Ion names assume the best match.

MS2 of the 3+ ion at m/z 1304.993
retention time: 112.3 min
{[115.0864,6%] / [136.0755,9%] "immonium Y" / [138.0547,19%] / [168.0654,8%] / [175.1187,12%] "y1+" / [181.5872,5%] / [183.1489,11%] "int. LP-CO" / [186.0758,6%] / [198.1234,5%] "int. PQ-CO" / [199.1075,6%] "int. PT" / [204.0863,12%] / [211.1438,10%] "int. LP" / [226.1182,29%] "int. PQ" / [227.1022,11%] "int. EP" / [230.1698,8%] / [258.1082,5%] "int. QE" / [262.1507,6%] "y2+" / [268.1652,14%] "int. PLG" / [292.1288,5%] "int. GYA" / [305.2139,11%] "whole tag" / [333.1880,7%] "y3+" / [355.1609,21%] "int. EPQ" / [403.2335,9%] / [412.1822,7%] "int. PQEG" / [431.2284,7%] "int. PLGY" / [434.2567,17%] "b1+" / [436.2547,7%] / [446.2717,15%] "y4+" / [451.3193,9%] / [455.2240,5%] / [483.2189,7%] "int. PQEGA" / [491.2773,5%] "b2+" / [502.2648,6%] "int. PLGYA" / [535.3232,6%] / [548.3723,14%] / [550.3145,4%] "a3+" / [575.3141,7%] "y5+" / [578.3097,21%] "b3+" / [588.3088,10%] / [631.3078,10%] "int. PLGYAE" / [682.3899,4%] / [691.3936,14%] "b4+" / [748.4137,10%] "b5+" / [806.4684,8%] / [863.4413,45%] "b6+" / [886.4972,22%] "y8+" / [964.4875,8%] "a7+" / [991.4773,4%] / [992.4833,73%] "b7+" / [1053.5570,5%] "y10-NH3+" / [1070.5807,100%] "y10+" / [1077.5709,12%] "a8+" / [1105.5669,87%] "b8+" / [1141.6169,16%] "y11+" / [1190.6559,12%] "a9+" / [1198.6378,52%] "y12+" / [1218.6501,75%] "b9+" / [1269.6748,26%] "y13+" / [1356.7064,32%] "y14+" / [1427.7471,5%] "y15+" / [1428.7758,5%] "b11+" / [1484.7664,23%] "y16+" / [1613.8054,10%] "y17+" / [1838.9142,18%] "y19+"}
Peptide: (tmtpro)-EGSLGDELLPLGYAEPEPQEGASAGAPSPTLELASR - confident
Chemical formula: C164[13C]7H271N41[15N]2O61
Calculated monoisotopic mass: 3911.9601 Da
Matched intensity: 87%
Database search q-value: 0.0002
Source protein: BTB/POZ domain-containing protein KCTD12 (Kctd12, Q6WVG3)
Protein positions: 151-186
Organism: Mus musculus
Order not fixed by the main ion series: P10-L11, G12-E17, P18-Q19, P27-S28, P29-L31

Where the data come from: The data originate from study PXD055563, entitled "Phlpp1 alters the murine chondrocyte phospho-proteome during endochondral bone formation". Organism(s): Mus musculus. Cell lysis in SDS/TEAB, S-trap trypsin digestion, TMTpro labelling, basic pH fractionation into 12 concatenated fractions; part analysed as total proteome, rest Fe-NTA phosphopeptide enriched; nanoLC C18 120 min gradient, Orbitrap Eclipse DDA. Recorded for this sample: material: chondrocytes; extract: total protein (unenriched); fraction: 02. Proteolysis: trypsin.